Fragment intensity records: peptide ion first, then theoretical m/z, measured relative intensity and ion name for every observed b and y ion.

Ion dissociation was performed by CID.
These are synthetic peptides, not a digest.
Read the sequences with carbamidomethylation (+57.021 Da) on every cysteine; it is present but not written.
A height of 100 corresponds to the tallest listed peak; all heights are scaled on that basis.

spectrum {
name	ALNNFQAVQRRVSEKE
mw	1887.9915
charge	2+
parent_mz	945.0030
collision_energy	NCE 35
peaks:
1. 560.283 2% <b5>
2. 649.857 5% <b11^2>
3. 665.365 1% <y11^2>
4. 699.392 2% <b12^2>
5. 738.900 3% <y12^2>
6. 742.908 2% <b13^2>
7. 747.400 3% <y6>
8. 795.921 2% <y13^2>
9. 807.429 21% <b14^2>
10. 852.942 2% <y14^2>
11. 858.447 1% <b8>
12. 871.476 100% <b15^2>
13. 909.484 2% <y15^2>
14. 1142.607 2% <b10>
}

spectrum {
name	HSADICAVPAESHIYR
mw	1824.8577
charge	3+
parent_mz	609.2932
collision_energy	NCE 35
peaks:
1. 225.098 3% <b2>
2. 338.182 5% <y2>
3. 342.642 7% <b6^2>
4. 378.161 11% <b7^2>
5. 411.162 6% <b4>
6. 427.695 6% <b8^2>
7. 438.222 2% <y7^2>
8. 451.266 3% <y3>
9. 486.749 84% <y8^2>
10. 524.246 6% <b5>
11. 536.283 5% <y9^2>
12. 571.801 3% <y10^2>
13. 576.261 1% <b11^2>
14. 588.325 7% <y4>
15. 651.817 1% <y11^2>
16. 675.357 8% <y5>
17. 684.277 8% <b6>
18. 688.307 3% <b13^2>
19. 708.359 4% <y12^2>
20. 744.849 4% <b14^2>
21. 755.314 50% <b7>
22. 765.872 2% <y13^2>
23. 801.391 10% <y14^2>
24. 804.400 8% <y6>
25. 826.380 5% <b15^2>
26. 844.907 11% <y15^2>
27. 854.383 43% <b8>
28. 875.437 6% <y7>
29. 972.490 100% <y8>
30. 1071.558 3% <y9>
}

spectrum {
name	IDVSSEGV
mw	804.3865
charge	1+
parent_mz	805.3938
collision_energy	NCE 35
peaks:
1. 304.150 6% <y3>
2. 328.187 3% <b3>
3. 391.182 11% <y4>
4. 415.219 9% <b4>
5. 478.214 23% <y5>
6. 502.251 13% <b5>
7. 577.283 27% <y6>
8. 631.293 100% <b6>
9. 688.315 50% <b7>
10. 692.310 3% <y7>
}